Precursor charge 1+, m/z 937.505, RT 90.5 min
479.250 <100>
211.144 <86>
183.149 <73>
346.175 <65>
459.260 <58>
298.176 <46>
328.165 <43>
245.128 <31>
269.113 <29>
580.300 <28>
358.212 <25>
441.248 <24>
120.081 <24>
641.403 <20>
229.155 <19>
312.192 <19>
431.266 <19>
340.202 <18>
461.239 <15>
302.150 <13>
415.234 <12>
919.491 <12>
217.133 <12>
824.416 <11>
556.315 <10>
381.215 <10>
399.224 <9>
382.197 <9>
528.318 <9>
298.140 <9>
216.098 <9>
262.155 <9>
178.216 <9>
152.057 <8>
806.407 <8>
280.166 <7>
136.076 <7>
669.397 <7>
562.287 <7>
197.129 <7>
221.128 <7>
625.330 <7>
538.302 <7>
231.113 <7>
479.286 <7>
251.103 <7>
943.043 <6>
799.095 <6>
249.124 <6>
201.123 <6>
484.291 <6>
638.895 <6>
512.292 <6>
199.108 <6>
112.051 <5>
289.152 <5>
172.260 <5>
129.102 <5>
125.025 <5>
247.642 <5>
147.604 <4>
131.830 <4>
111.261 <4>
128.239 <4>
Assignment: LPFTPLSY
Assignment confidence: 99%
Other possibilities: n/a
Monoisotopic mass: 936.4957 Da
Matched intensity: 80%
Annotated peaks:
479.250 <100> y4
211.144 <86> b2
183.149 <73> a2
346.175 <65> internal-PFT
459.260 <58> b4
298.176 <46> internal-PLS
328.165 <43> internal-PFT-18
245.128 <31> internal-PF
269.113 <29> y2
580.300 <28> y5
358.212 <25> b3
441.248 <24> b4-18
120.081 <24> F immonium
641.403 <20> a6
229.155 <19> ?
312.192 <19> internal-TPL
431.266 <19> a4
340.202 <18> ?
461.239 <15> y4-18
302.150 <13> ?
415.234 <12> ?
919.491 <12> prec-18
217.133 <12> internal-PF-28
824.416 <11> y7
556.315 <10> b5
381.215 <10> ?
399.224 <9> internal-TPLS
382.197 <9> y3
528.318 <9> a5
298.140 <9> ?
216.098 <9> ?
262.155 <9> ?
178.216 <9> ?
152.057 <8> ?
806.407 <8> y7-18
280.166 <7> internal-PLS-18
136.076 <7> Y immonium
669.397 <7> b6
562.287 <7> y5-18
197.129 <7> ?
221.128 <7> internal-FT-28
625.330 <7> ?
538.302 <7> b5-18
231.113 <7> internal-FT-18
479.286 <7> ?
251.103 <7> y2-18
943.043 <6> ?
799.095 <6> ?
249.124 <6> internal-FT
201.123 <6> internal-LS
484.291 <6> ?
638.895 <6> ?
512.292 <6> ?
199.108 <6> internal-TP
112.051 <5> ?
289.152 <5> ?
172.260 <5> ?
129.102 <5> ?
125.025 <5> ?
247.642 <5> ?
147.604 <4> ?
131.830 <4> ?
111.261 <4> ?
128.239 <4> ?

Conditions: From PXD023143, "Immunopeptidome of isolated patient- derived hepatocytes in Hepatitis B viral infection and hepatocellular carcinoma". The sample derives from Homo sapiens. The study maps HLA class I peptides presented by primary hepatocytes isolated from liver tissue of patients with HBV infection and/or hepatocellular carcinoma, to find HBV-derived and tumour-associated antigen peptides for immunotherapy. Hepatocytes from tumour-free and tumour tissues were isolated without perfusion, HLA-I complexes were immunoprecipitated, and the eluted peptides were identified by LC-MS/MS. The sample: extract: HLA-I bound peptides (immunoprecipitation). The analysis was done without digesting the sample with a protease. Precursors were fragmented using HCD; instrument: Orbitrap Fusion Lumos.